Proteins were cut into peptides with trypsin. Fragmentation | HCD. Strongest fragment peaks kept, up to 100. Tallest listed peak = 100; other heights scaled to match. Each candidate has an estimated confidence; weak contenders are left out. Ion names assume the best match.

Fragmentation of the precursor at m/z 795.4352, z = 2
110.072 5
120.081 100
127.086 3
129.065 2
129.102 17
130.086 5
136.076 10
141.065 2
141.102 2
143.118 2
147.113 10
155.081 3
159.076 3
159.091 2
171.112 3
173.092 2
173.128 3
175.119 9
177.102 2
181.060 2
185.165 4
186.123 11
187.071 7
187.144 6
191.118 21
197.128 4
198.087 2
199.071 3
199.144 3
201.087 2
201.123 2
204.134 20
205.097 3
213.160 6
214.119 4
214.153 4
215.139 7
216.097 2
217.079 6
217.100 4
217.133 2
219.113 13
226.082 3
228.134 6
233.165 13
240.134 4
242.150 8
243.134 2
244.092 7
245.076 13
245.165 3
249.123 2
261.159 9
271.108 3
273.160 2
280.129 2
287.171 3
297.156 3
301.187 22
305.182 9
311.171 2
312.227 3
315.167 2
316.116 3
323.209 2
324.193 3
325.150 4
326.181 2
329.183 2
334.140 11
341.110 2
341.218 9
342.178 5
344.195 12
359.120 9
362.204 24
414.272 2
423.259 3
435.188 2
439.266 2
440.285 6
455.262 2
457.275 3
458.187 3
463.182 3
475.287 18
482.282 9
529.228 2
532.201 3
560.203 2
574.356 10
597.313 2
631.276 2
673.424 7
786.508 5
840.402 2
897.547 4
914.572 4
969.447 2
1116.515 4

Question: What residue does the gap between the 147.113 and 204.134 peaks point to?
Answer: Difference 57.021, in line with glycine (G) (residue mass 57.021).

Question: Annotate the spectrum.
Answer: 120.081 is Imm-F, 129.102 is y1-H2O, 130.086 is y1-NH3, 141.065 is GT-H2O internal, 143.118 is LG-CO internal, 147.113 is y1, 159.076 is GT internal, 171.112 is LG internal, 185.165 is IV-CO internal, 186.123 is y2-H2O, 187.071 is AD internal, 191.118 is a2, 198.087 is GTG-H2O internal, 199.144 is VV internal, 204.134 is y2, 213.160 is IV internal, 214.119 is NV internal, 214.153 is QI-CO internal, 216.097 is GTG internal, 219.113 is b2, 226.082 is EN-H2O internal, 228.134 is VQ internal, 242.150 is QI internal, 244.092 is EN internal, 245.076 is DE internal, 287.171 is y3-H2O, 305.182 is y3, 312.227 is IVV internal, 316.116 is ADE internal, 329.183 is LGTG internal, 334.140 is b3, 341.110 is DEN-H2O internal, 341.218 is VQI internal, 342.178 is NVQ internal, 344.195 is y4-H2O, 359.120 is DEN internal, 362.204 is y4, 435.188 is a4, 440.285 is VQIV internal, 455.262 is NVQI internal, 457.275 is y5-H2O, 458.187 is DENV internal, 463.182 is b4, 475.287 is y5, 560.203 is b5-NH3, 574.356 is y6, 673.424 is y7, 786.508 is y8, 897.547 is y9-NH3, 914.572 is y9

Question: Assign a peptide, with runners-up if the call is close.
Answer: FADENVQIVVLGTGK 90%

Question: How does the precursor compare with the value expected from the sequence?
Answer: theoretical_mz=795.4303; error=+6.1 ppm.

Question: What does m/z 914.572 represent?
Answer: That peak, m/z 914.572, is y9: the last 9 residues (QIVVLGTGK), charge 1+.